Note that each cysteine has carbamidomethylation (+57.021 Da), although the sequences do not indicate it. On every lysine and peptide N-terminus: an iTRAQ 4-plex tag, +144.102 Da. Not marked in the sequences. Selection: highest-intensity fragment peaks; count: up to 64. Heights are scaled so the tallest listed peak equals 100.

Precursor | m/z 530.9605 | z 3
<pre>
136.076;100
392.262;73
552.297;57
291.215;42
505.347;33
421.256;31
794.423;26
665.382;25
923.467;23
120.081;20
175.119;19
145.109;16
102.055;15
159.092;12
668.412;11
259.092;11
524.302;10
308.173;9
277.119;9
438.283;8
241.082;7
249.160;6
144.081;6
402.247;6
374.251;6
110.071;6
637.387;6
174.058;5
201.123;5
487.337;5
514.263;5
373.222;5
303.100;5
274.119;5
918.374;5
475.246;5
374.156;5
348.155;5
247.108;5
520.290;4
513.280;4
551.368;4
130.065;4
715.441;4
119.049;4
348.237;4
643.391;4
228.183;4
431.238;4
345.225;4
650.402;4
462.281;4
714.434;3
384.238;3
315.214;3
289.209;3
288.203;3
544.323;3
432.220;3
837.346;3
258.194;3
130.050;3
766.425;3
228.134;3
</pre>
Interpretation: YLMIEEYLTK (0.99)
Modified residues: only the fixed ones | Theoretical neutral mass: 1589.8619 Da | Precursor mass error: -1.4 ppm | Matched intensity: 70%
Interpreted peaks: imm(E) at 102.055 | imm(Y) at 136.076 | tag ion at 145.109 | int(EE-H2O) at 241.082 | int(EE) at 259.092 | y1+ at 291.215 | b1+ at 308.173 | y2-H2O+ at 374.251 | y2+ at 392.262 | b2+ at 421.256 | y3-H2O+ at 487.337 | y3+ at 505.347 | y7++ at 520.290 | a3+ at 524.302 | b3+ at 552.297 | a4+ at 637.387 | y4-H2O+ at 650.402 | b4+ at 665.382 | y4+ at 668.412 | a5+ at 766.425 | b5+ at 794.423 | b6+ at 923.467

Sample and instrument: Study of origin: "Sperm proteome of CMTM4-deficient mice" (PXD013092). Species: Mus musculus. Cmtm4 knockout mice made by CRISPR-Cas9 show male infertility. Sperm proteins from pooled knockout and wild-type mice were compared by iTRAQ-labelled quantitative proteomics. Protease for the digest: trypsin. Instrument for these spectra: Q Exactive.